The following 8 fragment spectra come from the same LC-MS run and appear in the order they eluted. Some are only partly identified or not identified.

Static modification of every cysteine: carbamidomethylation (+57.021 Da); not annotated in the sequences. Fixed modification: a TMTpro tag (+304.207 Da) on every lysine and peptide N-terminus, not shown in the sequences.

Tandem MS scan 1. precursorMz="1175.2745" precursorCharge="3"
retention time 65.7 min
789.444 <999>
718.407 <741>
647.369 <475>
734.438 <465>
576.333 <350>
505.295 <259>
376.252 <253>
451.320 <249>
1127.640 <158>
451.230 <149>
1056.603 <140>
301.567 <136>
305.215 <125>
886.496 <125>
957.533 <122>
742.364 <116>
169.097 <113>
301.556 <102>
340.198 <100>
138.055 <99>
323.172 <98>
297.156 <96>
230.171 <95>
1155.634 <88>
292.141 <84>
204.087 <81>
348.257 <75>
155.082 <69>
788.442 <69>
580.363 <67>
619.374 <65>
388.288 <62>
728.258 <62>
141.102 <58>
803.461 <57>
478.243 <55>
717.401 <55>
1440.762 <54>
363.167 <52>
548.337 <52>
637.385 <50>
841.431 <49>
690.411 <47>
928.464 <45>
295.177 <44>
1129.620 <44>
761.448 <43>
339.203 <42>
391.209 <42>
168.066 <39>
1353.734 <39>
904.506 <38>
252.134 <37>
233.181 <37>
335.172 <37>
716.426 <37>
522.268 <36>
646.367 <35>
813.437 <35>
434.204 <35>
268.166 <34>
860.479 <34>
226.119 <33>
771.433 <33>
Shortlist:
1. AEAAAAPAVAPGPAQPGHVSPTPATTS[+79.9663]PGEK - highly likely
Formula: C139[13C]14H246N37[15N]4O51P
Matched intensity: 78%
Bonds covered: 14 of 30
Order not fixed by the main ion series: P11-S27
Fragment matches:
789.444 <999> b6
718.407 <741> b5
647.369 <475> b4
734.438 <465> y4
576.333 <350> b3
505.295 <259> b2
376.252 <253> b1
451.320 <249> y1
1127.640 <158> b10
451.230 <149> int(PGPAQ)
1056.603 <140> b9
301.567 <136> unknown
305.215 <125> intact tag
886.496 <125> b7
957.533 <122> b8
742.364 <116> unknown
169.097 <113> int(AP)
301.556 <102> unknown
340.198 <100> unknown
138.055 <99> unknown
323.172 <98> int(APGP)
297.156 <96> int(PAQ)
230.171 <95> unknown
1155.634 <88> unknown
292.141 <84> int(PGH)
204.087 <81> unknown
348.257 <75> a1
155.082 <69> int(PG)
788.442 <69> unknown
580.363 <67> y2
619.374 <65> y3-H2O
388.288 <62> unknown
728.258 <62> unknown
141.102 <58> int(AP-CO)
803.461 <57> y5-H3PO4
478.243 <55> int(PGHVS)
717.401 <55> unknown
1440.762 <54> unknown
363.167 <52> unknown
548.337 <52> a3
637.385 <50> y3
841.431 <49> unknown
690.411 <47> a5
928.464 <45> unknown
295.177 <44> unknown
1129.620 <44> unknown
761.448 <43> a6
339.203 <42> int(APAV)
391.209 <42> int(PGHV)
168.066 <39> unknown
1353.734 <39> unknown
904.506 <38> y6-H3PO4
252.134 <37> int(PGP)
233.181 <37> unknown
335.172 <37> unknown
716.426 <37> y4-H2O
522.268 <36> unknown
646.367 <35> unknown
813.437 <35> unknown
434.204 <35> unknown
268.166 <34> int(PAV)
860.479 <34> unknown
226.119 <33> int(QP)
771.433 <33> b6-H2O

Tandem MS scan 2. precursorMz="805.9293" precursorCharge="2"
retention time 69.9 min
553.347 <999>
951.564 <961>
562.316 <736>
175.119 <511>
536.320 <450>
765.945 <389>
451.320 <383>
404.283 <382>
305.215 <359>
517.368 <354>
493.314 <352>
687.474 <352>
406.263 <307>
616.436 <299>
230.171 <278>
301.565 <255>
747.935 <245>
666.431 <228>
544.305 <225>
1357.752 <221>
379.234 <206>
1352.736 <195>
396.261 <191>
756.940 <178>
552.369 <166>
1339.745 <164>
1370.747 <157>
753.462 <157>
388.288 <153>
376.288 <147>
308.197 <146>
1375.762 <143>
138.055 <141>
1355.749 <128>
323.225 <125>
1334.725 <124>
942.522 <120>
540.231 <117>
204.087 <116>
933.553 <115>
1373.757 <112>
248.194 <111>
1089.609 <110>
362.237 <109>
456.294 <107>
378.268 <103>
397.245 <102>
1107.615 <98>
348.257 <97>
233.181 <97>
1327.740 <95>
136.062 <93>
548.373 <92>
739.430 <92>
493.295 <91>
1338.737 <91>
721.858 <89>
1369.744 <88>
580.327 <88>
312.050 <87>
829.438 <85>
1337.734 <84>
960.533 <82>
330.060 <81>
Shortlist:
1. TSS[+79.9663]PTSLPPLAR - highly likely
Formula: C61[13C]7H117N16[15N]2O24P
Matched intensity: 43%
Bonds covered: 8 of 11
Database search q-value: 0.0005
Order not fixed by the main ion series: P4-T5, P9-A11
Fragment matches:
553.347 <999> y5
951.564 <961> y9
562.316 <736> b3-H3PO4
175.119 <511> y1
536.320 <450> y5-NH3
765.945 <389> unknown
451.320 <383> unknown
404.283 <382> unknown
305.215 <359> intact tag
517.368 <354> unknown
493.314 <352> unknown
687.474 <352> unknown
406.263 <307> b1
616.436 <299> unknown
230.171 <278> unknown
301.565 <255> unknown
747.935 <245> unknown
666.431 <228> y6
544.305 <225> unknown
1357.752 <221> unknown
379.234 <206> int(PPLA)
1352.736 <195> unknown
396.261 <191> unknown
756.940 <178> p-H3PO4 2+
552.369 <166> unknown
1339.745 <164> unknown
1370.747 <157> unknown
753.462 <157> y7
388.288 <153> unknown
376.288 <147> unknown
308.197 <146> int(LPP)
1375.762 <143> unknown
138.055 <141> unknown
1355.749 <128> unknown
323.225 <125> unknown
1334.725 <124> unknown
942.522 <120> unknown
540.231 <117> unknown
204.087 <116> unknown
933.553 <115> y9-H2O
1373.757 <112> unknown
248.194 <111> unknown
1089.609 <110> unknown
362.237 <109> unknown
456.294 <107> y4
378.268 <103> a1
397.245 <102> unknown
1107.615 <98> y11-H3PO4
348.257 <97> unknown
233.181 <97> unknown
1327.740 <95> unknown
136.062 <93> unknown
548.373 <92> unknown
739.430 <92> unknown
493.295 <91> b2
1338.737 <91> unknown
721.858 <89> unknown
1369.744 <88> unknown
580.327 <88> unknown
312.050 <87> unknown
829.438 <85> unknown
1337.734 <84> unknown
960.533 <82> b7-H3PO4
330.060 <81> unknown

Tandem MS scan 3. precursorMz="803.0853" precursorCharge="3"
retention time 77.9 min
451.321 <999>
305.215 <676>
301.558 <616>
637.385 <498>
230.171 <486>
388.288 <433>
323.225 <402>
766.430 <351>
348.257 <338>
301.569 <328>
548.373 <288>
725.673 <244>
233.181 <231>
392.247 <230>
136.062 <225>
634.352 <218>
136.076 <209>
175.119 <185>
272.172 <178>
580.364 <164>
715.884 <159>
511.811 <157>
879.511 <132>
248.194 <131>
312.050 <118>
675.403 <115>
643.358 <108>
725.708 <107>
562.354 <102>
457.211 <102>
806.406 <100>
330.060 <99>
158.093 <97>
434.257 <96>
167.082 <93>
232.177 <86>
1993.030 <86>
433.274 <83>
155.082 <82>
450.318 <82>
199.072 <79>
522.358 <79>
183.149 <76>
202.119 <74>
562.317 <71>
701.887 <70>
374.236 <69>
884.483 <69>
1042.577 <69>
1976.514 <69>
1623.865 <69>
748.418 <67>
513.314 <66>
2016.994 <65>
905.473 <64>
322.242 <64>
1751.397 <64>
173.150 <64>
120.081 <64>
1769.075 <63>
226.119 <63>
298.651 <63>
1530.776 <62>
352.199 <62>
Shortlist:
1. SKS[+79.9663]EMNYIEGEK - highly likely
2. S[+79.9663]KSEMNYIEGEK - less likely
Formula: C83[13C]21H171N18[15N]6O35PS
Matched intensity: 36%
Bonds covered: 7 of 11
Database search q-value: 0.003
Order not fixed by the main ion series: K2-N6
Fragment matches under the best match:
451.321 <999> y1
305.215 <676> intact tag
301.558 <616> unknown
637.385 <498> y3
230.171 <486> unknown
388.288 <433> unknown
323.225 <402> unknown
766.430 <351> y4
348.257 <338> unknown
301.569 <328> unknown
548.373 <288> unknown
725.673 <244> unknown
233.181 <231> unknown
392.247 <230> b1
136.062 <225> unknown
634.352 <218> b6-H3PO4 2+
136.076 <209> imm(Y)
175.119 <185> unknown
272.172 <178> unknown
580.364 <164> y2
715.884 <159> b7-H3PO4 2+
511.811 <157> b4-H3PO4 2+
879.511 <132> y5
248.194 <131> unknown
312.050 <118> unknown
675.403 <115> unknown
643.358 <108> unknown
725.708 <107> unknown
562.354 <102> y2-H2O
457.211 <102> unknown
806.406 <100> unknown
330.060 <99> unknown
158.093 <97> unknown
434.257 <96> unknown
167.082 <93> unknown
232.177 <86> unknown
1993.030 <86> unknown
433.274 <83> unknown
155.082 <82> unknown
450.318 <82> unknown
199.072 <79> unknown
522.358 <79> unknown
183.149 <76> unknown
202.119 <74> unknown
562.317 <71> unknown
701.887 <70> unknown
374.236 <69> unknown
884.483 <69> unknown
1042.577 <69> y6
1976.514 <69> unknown
1623.865 <69> unknown
748.418 <67> y4-H2O
513.314 <66> unknown
2016.994 <65> unknown
905.473 <64> unknown
322.242 <64> unknown
1751.397 <64> unknown
173.150 <64> unknown
120.081 <64> unknown
1769.075 <63> unknown
226.119 <63> unknown
298.651 <63> unknown
1530.776 <62> unknown
352.199 <62> unknown

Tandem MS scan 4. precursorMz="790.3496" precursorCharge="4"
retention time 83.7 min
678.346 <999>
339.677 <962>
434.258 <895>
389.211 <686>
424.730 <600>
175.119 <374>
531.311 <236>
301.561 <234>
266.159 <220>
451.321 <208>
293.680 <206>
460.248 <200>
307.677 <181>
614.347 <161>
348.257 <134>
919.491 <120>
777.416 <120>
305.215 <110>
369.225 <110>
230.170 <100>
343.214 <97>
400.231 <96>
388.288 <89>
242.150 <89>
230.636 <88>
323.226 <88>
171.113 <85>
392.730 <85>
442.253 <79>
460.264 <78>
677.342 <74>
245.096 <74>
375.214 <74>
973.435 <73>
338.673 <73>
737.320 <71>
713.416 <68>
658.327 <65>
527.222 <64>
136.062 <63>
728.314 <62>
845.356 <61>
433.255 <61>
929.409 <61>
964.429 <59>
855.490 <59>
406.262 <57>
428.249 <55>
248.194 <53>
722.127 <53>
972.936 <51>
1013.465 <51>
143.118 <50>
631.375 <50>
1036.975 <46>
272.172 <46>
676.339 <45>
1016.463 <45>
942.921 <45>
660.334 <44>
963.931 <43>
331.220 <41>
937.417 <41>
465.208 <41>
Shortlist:
1. EPM[+15.9949]VAAVAALTDARDSDS[+79.9663]S[+79.9663]DTDERR - less likely
2. EPM[+15.9949]VAAVAALTDARDS[+79.9663]DS[+79.9663]SDTDERR - less likely
3. EPM[+15.9949]VAAVAALTDARDS[+79.9663]DSS[+79.9663]DTDERR - less likely
4. EPM[+15.9949]VAAVAALT[+79.9663]DARDS[+79.9663]DSSDTDERR - less likely
Fragment matches under the best match:
678.346 <999> b3
339.677 <962> unknown
434.258 <895> b1
389.211 <686> unknown
424.730 <600> unknown
175.119 <374> y1
531.311 <236> b2
301.561 <234> unknown
266.159 <220> unknown
451.321 <208> unknown
293.680 <206> unknown
460.248 <200> unknown
307.677 <181> unknown
614.347 <161> b3-CH4SO
348.257 <134> unknown
919.491 <120> b6
777.416 <120> b4
305.215 <110> intact tag
369.225 <110> unknown
230.170 <100> unknown
343.214 <97> unknown
400.231 <96> unknown
388.288 <89> unknown
242.150 <89> int(VAA)
230.636 <88> y3 2+
323.226 <88> unknown
171.113 <85> unknown
392.730 <85> unknown
442.253 <79> y3-H2O
460.264 <78> y3
677.342 <74> unknown
245.096 <74> unknown
375.214 <74> unknown
973.435 <73> unknown
338.673 <73> y5 2+
737.320 <71> unknown
713.416 <68> b4-CH4SO
658.327 <65> y5-H2O
527.222 <64> unknown
136.062 <63> unknown
728.314 <62> unknown
845.356 <61> unknown
433.255 <61> unknown
929.409 <61> unknown
964.429 <59> unknown
855.490 <59> b6-CH4SO
406.262 <57> a1
428.249 <55> unknown
248.194 <53> unknown
722.127 <53> unknown
972.936 <51> unknown
1013.465 <51> unknown
143.118 <50> unknown
631.375 <50> unknown
1036.975 <46> unknown
272.172 <46> unknown
676.339 <45> y5
1016.463 <45> unknown
942.921 <45> unknown
660.334 <44> b3-H2O
963.931 <43> unknown
331.220 <41> y2
937.417 <41> unknown
465.208 <41> unknown

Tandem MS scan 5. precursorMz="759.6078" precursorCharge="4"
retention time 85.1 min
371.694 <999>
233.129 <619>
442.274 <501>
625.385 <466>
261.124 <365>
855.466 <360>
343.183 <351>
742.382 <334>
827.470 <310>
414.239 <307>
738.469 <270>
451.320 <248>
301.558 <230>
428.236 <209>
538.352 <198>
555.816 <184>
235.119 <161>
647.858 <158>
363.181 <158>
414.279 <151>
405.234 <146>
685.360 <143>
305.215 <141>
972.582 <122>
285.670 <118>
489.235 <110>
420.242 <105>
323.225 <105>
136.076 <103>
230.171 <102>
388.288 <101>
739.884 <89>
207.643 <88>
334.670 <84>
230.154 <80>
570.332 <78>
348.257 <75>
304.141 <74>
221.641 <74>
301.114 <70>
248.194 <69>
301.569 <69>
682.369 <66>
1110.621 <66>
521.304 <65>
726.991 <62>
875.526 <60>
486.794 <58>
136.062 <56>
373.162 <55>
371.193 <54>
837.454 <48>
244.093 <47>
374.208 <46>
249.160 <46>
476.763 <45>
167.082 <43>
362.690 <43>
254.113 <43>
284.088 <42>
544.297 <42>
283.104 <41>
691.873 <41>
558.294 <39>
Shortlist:
1. HQDGLPYIDDS[+79.9663]PSSS[+79.9663]PHLSSK - about even
2. HQDGLPYIDDSPSS[+79.9663]S[+79.9663]PHLSSK - less likely
3. HQDGLPYIDDSPS[+79.9663]SS[+79.9663]PHLSSK - less likely
Fragment matches under the best match:
371.694 <999> b4 2+
233.129 <619> int(PY-CO)
442.274 <501> b1
625.385 <466> y3
261.124 <365> int(PY)
855.466 <360> b5
343.183 <351> b3 2+
742.382 <334> b4
827.470 <310> a5
414.239 <307> unknown
738.469 <270> y4
451.320 <248> y1
301.558 <230> unknown
428.236 <209> b5 2+
538.352 <198> y2
555.816 <184> unknown
235.119 <161> int(PH)
647.858 <158> unknown
363.181 <158> b4-NH3 2+
414.279 <151> a1
405.234 <146> unknown
685.360 <143> b3
305.215 <141> intact tag
972.582 <122> y6
285.670 <118> b2 2+
489.235 <110> int(PYID)
420.242 <105> unknown
323.225 <105> unknown
136.076 <103> imm(Y)
230.171 <102> unknown
388.288 <101> unknown
739.884 <89> unknown
207.643 <88> unknown
334.670 <84> b3-NH3 2+
230.154 <80> unknown
570.332 <78> b2
348.257 <75> unknown
304.141 <74> unknown
221.641 <74> b1 2+
301.114 <70> int(QDG)
248.194 <69> unknown
301.569 <69> unknown
682.369 <66> unknown
1110.621 <66> unknown
521.304 <65> y7-H3PO4 2+
726.991 <62> unknown
875.526 <60> y5
486.794 <58> y6 2+
136.062 <56> unknown
373.162 <55> unknown
371.193 <54> unknown
837.454 <48> b5-H2O
244.093 <47> int(QD)
374.208 <46> int(LPY)
249.160 <46> unknown
476.763 <45> b6 2+
167.082 <43> unknown
362.690 <43> b4-H2O 2+
254.113 <43> unknown
284.088 <42> unknown
544.297 <42> unknown
283.104 <41> unknown
691.873 <41> unknown
558.294 <39> b7 2+

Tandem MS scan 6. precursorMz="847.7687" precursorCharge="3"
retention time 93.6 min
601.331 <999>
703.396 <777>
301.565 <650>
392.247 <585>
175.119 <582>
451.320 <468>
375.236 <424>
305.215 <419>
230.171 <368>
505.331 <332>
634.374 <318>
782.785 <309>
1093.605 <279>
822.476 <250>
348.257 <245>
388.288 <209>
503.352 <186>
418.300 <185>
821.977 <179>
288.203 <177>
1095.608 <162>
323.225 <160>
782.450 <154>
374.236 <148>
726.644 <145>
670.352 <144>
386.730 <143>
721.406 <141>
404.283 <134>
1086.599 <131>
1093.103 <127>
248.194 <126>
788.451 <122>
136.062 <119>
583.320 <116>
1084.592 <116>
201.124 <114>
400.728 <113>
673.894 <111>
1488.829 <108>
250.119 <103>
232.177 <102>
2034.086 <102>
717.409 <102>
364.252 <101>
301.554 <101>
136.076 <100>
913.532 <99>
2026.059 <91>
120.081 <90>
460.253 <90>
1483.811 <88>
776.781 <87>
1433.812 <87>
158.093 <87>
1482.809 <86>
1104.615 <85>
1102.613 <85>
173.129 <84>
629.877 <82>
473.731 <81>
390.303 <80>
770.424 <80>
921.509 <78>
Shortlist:
1. SLES[+79.9663]PLSSGKVS[+79.9663]PESIR - highly likely
Formula: C91[13C]14H181N23[15N]4O40P2
Matched intensity: 44%
Bonds covered: 7 of 16
Order not fixed by the main ion series: S4-S12, P13-E14
Fragment matches:
601.331 <999> y5
703.396 <777> b4-H3PO4
301.565 <650> unknown
392.247 <585> b1
175.119 <582> y1
451.320 <468> unknown
375.236 <424> y3
305.215 <419> intact tag
230.171 <368> unknown
505.331 <332> b2
634.374 <318> b3
782.785 <309> unknown
1093.605 <279> unknown
822.476 <250> y13-H3PO4 2+ M+1
348.257 <245> unknown
388.288 <209> unknown
503.352 <186> unknown
418.300 <185> unknown
821.977 <179> y13-H3PO4 2+
288.203 <177> y2
1095.608 <162> unknown
323.225 <160> unknown
782.450 <154> unknown
374.236 <148> unknown
726.644 <145> unknown
670.352 <144> y6-H3PO4
386.730 <143> unknown
721.406 <141> unknown
404.283 <134> unknown
1086.599 <131> unknown
1093.103 <127> unknown
248.194 <126> unknown
788.451 <122> unknown
136.062 <119> unknown
583.320 <116> y5-H2O
1084.592 <116> unknown
201.124 <114> unknown
400.728 <113> unknown
673.894 <111> unknown
1488.829 <108> unknown
250.119 <103> unknown
232.177 <102> unknown
2034.086 <102> unknown
717.409 <102> unknown
364.252 <101> a1
301.554 <101> unknown
136.076 <100> unknown
913.532 <99> b6-H3PO4
2026.059 <91> unknown
120.081 <90> unknown
460.253 <90> unknown
1483.811 <88> unknown
776.781 <87> unknown
1433.812 <87> unknown
158.093 <87> y1-NH3
1482.809 <86> unknown
1104.615 <85> unknown
1102.613 <85> unknown
173.129 <84> unknown
629.877 <82> y9-H3PO4 2+
473.731 <81> unknown
390.303 <80> unknown
770.424 <80> unknown
921.509 <78> unknown

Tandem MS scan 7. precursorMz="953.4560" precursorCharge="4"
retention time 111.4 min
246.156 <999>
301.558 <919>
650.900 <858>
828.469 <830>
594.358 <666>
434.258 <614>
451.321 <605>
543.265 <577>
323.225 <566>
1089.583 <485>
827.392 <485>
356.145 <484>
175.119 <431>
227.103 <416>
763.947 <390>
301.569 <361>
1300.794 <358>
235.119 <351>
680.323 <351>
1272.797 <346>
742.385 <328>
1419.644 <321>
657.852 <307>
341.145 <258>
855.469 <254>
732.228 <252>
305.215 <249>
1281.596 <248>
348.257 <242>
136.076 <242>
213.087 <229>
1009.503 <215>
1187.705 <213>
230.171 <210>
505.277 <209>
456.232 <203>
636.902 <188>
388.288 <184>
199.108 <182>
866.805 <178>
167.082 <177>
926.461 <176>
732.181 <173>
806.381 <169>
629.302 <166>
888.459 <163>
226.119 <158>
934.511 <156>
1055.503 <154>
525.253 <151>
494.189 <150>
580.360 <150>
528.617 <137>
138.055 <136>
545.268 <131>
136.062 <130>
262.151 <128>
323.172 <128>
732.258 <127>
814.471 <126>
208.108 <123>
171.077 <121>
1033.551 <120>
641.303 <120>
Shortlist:
1. TRPTILGSGLPEEPDQSLS[+79.9663]S[+79.9663]PEEVFHSGHSR - about even
2. TRPTILGSGLPEEPDQS[+79.9663]LSS[+79.9663]PEEVFHSGHSR - less likely
3. TRPTILGSGLPEEPDQS[+79.9663]LS[+79.9663]SPEEVFHSGHSR - less likely
Fragment matches under the best match:
246.156 <999> unknown
301.558 <919> unknown
650.900 <858> b10 2+
828.469 <830> b13 2+
594.358 <666> b9 2+
434.258 <614> unknown
451.321 <605> unknown
543.265 <577> y5
323.225 <566> unknown
1089.583 <485> b18-H2O 2+
827.392 <485> y7
356.145 <484> int(PEE)
175.119 <431> y1
227.103 <416> unknown
763.947 <390> b12 2+
301.569 <361> unknown
1300.794 <358> b10
235.119 <351> unknown
680.323 <351> y6
1272.797 <346> a10
742.385 <328> unknown
1419.644 <321> unknown
657.852 <307> unknown
341.145 <258> int(PDQ)
855.469 <254> unknown
732.228 <252> unknown
305.215 <249> intact tag
1281.596 <248> y11
348.257 <242> unknown
136.076 <242> unknown
213.087 <229> unknown
1009.503 <215> unknown
1187.705 <213> b9
230.171 <210> unknown
505.277 <209> unknown
456.232 <203> y4
636.902 <188> unknown
388.288 <184> unknown
199.108 <182> unknown
866.805 <178> unknown
167.082 <177> unknown
926.461 <176> y8
732.181 <173> unknown
806.381 <169> unknown
629.302 <166> unknown
888.459 <163> unknown
226.119 <158> unknown
934.511 <156> b15 2+
1055.503 <154> y9
525.253 <151> y5-H2O
494.189 <150> unknown
580.360 <150> unknown
528.617 <137> unknown
138.055 <136> unknown
545.268 <131> unknown
136.062 <130> unknown
262.151 <128> y2
323.172 <128> unknown
732.258 <127> unknown
814.471 <126> unknown
208.108 <123> unknown
171.077 <121> unknown
1033.551 <120> unknown
641.303 <120> y11 2+

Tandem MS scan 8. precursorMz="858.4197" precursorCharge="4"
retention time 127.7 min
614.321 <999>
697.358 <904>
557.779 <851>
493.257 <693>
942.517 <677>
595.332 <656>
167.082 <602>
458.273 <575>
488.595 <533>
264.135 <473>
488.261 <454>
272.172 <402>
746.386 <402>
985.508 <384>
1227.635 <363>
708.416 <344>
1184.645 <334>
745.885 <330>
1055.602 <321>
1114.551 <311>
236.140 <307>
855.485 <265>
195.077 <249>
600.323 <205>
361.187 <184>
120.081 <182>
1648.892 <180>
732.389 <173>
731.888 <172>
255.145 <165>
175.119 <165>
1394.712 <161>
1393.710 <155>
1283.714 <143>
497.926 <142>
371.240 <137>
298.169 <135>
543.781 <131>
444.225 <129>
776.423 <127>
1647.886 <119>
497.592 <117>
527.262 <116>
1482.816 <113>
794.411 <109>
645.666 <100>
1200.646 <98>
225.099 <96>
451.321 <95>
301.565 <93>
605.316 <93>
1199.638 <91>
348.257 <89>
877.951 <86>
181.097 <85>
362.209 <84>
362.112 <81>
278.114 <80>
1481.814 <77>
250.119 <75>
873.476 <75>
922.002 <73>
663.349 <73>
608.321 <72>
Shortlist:
1. FRDFDELPS[+79.9663]PPPS[+79.9663]PTVEISFLHSVPR - highly likely
2. FRDFDELPS[+79.9663]PPPSPT[+79.9663]VEISFLHSVPR - less likely
Formula: C145[13C]7H231N35[15N]2O49P2
Matched intensity: 69%
Bonds covered: 16 of 25
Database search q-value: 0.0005
Order not fixed by the main ion series: F1-D3, F4-D5, P8-S13, P14-T15
Fragment matches under the best match:
614.321 <999> b7 2+
697.358 <904> b9-H3PO4 2+
557.779 <851> b6 2+
493.257 <693> b5 2+
942.517 <677> y8
595.332 <656> y5
167.082 <602> unknown
458.273 <575> y4
488.595 <533> unknown
264.135 <473> unknown
488.261 <454> unknown
272.172 <402> y2
746.386 <402> b10-H3PO4 2+ M+1
985.508 <384> b5
1227.635 <363> b7
708.416 <344> y6
1184.645 <334> y10
745.885 <330> b10-H3PO4 2+
1055.602 <321> y9
1114.551 <311> b6
236.140 <307> unknown
855.485 <265> y7
195.077 <249> unknown
600.323 <205> unknown
361.187 <184> unknown
120.081 <182> imm(F)
1648.892 <180> y15-H3PO4 M+1
732.389 <173> unknown
731.888 <172> unknown
255.145 <165> y2-NH3
175.119 <165> y1
1394.712 <161> b9-H3PO4 M+1
1393.710 <155> b9-H3PO4
1283.714 <143> y11
497.926 <142> unknown
371.240 <137> y3
298.169 <135> y5 2+
543.781 <131> unknown
444.225 <129> unknown
776.423 <127> unknown
1647.886 <119> y15-H3PO4
497.592 <117> unknown
527.262 <116> unknown
1482.816 <113> y13 M+1
794.411 <109> b11-H3PO4 2+
645.666 <100> unknown
1200.646 <98> a7 M+1
225.099 <96> int(HS)
451.321 <95> unknown
301.565 <93> unknown
605.316 <93> b7-H2O 2+
1199.638 <91> a7
348.257 <89> unknown
877.951 <86> unknown
181.097 <85> unknown
362.209 <84> b3 2+
362.112 <81> int(PS[+79.9663]P)
278.114 <80> unknown
1481.814 <77> y13
250.119 <75> unknown
873.476 <75> unknown
922.002 <73> unknown
663.349 <73> unknown
608.321 <72> unknown

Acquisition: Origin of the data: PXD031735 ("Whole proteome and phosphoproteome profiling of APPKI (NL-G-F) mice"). The sample derives from Mus musculus. Brain proteome and phosphoproteome of APP knock-in (NL-G-F) mice were profiled with TMT labelling and compared with wild type controls to understand molecular changes in amyloid pathology. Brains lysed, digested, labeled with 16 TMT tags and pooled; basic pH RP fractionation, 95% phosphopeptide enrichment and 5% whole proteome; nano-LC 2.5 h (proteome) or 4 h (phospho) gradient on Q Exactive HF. Sample details: material: brain. Proteins were subjected to digestion with trypsin. Precursors were fragmented using HCD; instrument: Q Exactive HF.